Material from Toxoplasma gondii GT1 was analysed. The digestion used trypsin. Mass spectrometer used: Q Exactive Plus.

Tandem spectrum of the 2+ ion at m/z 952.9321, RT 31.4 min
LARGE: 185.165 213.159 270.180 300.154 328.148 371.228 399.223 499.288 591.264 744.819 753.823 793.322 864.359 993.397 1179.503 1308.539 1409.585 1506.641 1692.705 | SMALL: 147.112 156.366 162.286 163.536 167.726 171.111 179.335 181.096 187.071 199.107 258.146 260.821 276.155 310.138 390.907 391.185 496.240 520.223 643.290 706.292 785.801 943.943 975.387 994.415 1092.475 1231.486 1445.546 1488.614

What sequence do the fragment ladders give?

Precursor (2+) at m/z 952.9321: neutral mass 1903.850 Da.

Here is the y series, read from the C-terminus and starting from water plus a proton (19.018):
y1 147.112: +128.094 = K
y2 276.155: +129.043 = E
y3 391.185: +115.030 = D
y4 520.223: +129.038 = E
y5 591.264: +71.041 = A
y6 706.292: +115.028 = D
y7 793.322: +87.030 = S
y8 864.359: +71.037 = A
y9 993.397: +129.038 = E
y10 1092.475: +99.078 = V
y11 1179.503: +87.028 = S
y12 1308.539: +129.036 = E
y13 1409.585: +101.046 = T
y14 1506.641: +97.056 = P
y? 1692.705: +186.064 = possibly W, or A + D, or E + G (order not shown)
From the final y ion to the whole peptide (MH+): 212.15 = possibly L/I + V (order not shown)

Take a proton (1.007) as the start and read the b series from the N-terminus:
b2 213.159: +212.152 = possibly L/I + V (order not shown)
b3 270.180: +57.021 = G
b4 399.223: +129.043 = E

These singly charged ions give only part of the sequence: [gap 212.152]GEPTESVEASDAEDEK.

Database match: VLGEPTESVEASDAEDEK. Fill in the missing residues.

VL weighs 212.152, for the gap of 212.152.
Its calculated mass is 1903.853 Da, and the precursor gives 1903.850.

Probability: 99%
Annotated peaks: 1506.641 y14; 185.165 a2; 213.159 b2; 753.823 y14^2+; 1179.503 y11; 270.180 b3; 993.397 y9; 793.322 y7; 371.228 a4; 591.264 y5; 399.223 b4; 744.819 y14-H2O^2+; 864.359 y8; 1308.539 y12; 300.154 int. LGE; 328.148 int. EPT; 1692.705 y16; 1409.585 y13; 1092.475 y10; 199.107 int. PT; 310.138 int. EPT-H2O; 276.155 y2; 706.292 y6; 187.071 int. GE; 147.112 y1; 391.185 y3; 520.223 y4; 643.290 int. PTESVE; 1488.614 y14-H2O; 181.096 int. PT-H2O; 171.111 int. LG; 258.146 y2-H2O; 975.387 y9-H2O